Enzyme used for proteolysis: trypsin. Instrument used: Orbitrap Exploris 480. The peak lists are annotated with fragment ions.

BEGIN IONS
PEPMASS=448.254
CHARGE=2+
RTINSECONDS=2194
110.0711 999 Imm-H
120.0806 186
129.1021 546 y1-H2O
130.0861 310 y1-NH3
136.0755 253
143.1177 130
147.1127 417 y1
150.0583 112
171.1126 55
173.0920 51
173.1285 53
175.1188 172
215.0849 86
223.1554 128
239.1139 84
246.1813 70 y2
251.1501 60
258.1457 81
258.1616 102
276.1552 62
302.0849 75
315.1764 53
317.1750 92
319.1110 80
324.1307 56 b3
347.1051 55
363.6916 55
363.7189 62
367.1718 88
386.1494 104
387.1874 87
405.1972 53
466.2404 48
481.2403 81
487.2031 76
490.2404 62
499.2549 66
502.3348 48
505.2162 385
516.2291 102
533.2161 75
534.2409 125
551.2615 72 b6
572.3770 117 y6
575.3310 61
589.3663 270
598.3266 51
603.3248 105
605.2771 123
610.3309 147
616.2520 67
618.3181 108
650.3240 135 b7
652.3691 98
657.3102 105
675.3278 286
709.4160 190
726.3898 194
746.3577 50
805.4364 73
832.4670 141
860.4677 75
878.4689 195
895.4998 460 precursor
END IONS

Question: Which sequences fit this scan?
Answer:
* GEHGIGVVK, 95%

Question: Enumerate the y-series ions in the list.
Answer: y1, y2 and y6.